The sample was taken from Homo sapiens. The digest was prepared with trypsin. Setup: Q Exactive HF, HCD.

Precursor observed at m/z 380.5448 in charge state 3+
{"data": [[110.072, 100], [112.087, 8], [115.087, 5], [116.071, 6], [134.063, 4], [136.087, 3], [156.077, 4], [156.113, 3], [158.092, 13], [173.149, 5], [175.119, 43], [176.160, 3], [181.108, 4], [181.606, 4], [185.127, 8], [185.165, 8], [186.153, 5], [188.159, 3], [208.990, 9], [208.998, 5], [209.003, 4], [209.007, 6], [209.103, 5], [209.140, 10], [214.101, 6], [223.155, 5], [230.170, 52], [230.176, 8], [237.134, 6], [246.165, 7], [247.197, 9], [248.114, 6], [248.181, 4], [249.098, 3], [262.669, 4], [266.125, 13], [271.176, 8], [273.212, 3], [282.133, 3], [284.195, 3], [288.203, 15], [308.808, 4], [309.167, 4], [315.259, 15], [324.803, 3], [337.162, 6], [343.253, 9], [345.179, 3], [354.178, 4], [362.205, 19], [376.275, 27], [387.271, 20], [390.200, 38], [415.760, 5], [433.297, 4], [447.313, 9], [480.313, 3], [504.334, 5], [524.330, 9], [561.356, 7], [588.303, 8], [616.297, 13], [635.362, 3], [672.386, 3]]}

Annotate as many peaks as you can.
110.07 immonium H | 112.09 immonium R-NH3 | 158.09 y1-NH3 | 175.12 y1 | 209.14 int HV-CO | 230.17 cleaved tag | 237.13 int HV | 262.67 y4++ | 271.18 y2-NH3 | 288.20 y2 | 362.21 a1 | 387.27 y3 | 390.20 b1 | 524.33 y4 | 588.30 a3 | 616.30 b3 | 635.36 y5-H2O

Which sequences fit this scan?
(tmt)-C(cam)PEHVLR [high, 99%]

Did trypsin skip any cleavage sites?
Zero missed sites.